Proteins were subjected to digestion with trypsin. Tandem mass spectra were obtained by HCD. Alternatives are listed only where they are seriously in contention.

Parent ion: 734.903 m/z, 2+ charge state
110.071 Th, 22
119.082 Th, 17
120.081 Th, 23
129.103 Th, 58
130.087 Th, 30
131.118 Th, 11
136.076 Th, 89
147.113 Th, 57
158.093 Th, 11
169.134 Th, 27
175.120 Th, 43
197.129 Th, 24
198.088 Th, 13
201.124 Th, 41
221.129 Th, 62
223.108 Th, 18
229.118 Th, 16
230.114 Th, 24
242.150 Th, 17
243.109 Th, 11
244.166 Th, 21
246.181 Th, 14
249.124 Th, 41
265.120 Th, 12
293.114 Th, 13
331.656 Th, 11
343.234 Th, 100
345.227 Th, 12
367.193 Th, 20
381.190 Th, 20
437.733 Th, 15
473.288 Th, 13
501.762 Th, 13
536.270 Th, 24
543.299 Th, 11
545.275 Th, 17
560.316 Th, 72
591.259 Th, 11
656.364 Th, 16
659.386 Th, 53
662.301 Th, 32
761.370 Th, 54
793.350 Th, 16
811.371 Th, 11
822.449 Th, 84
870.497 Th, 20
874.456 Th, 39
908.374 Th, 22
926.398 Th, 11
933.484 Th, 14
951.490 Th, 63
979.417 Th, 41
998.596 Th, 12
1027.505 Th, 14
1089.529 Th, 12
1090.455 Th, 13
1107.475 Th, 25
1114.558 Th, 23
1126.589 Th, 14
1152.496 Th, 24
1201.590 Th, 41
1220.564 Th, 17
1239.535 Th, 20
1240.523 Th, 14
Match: DINQKLDEAVPVK
Match probability: 0.99
Molecular formula: C64H109N17O22
Theoretical neutral mass: 1467.7933 Da
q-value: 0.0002
Neutral mass: 1467.791 Da
Assignments:
* 343.234 = y3
* 129.103 = y1-H2O
* 147.113 = y1
* 201.124 = a2
* 130.087 = y1-NH3
* 870.497 = y8
* 229.118 = b2
* 1027.505 = b9
* 246.181 = y2
* 998.596 = y9